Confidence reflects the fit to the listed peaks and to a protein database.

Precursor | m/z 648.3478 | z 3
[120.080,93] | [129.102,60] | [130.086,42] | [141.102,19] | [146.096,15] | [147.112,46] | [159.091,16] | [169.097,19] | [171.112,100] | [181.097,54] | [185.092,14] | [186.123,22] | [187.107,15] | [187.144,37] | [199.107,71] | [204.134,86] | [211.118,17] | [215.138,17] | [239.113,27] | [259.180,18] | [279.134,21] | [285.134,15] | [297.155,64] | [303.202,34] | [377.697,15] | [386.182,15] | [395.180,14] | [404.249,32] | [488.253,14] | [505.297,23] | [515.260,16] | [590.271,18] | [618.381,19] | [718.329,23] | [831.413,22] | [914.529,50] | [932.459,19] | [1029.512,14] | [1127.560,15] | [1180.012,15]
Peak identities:
ion	m/z
imm F	120.080
y1-H2O	129.102
y1-NH3	130.086
int PA-CO	141.102
y1	147.112
int PA	169.097
a2	171.112
b2-H2O	181.097
y2-H2O	186.123
y2-NH3	187.107
int TL-CO	187.144
b2	199.107
y2	204.134
int TH-CO	211.118
int TL	215.138
int TH	239.113
int HF	285.134
int QPA	297.155
y3	303.202
b7++	377.697
int FTH	386.182
y4	404.249
y5	505.297
b9++	515.260
y6	618.381
y9	914.529
b9	1029.512
Peptide call: PTLGFTHFQPAQLTTVGK, fairly high, 90%
PTMs: none
Molecular formula: C90H139N23O25
Mass error: -5.0 ppm
Matched intensity: 82%
Backbone bonds with an ion: 9 of 17
Organism: Homo sapiens
Precursor neutral mass: 1942.022 Da
Specificity: one end was not made by the enzyme
Order not shown by the fragments: P1-T2, L3-H7, F8-Q9, P10-Q12

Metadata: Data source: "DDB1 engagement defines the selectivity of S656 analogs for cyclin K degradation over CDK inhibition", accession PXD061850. The biological source of the sample is Homo sapiens. Sample conditions: strain: OCI-AML5; material: cells. Proteins were subjected to digestion with trypsin. Spectra were acquired by HCD fragmentation; the instrument was Q Exactive HF.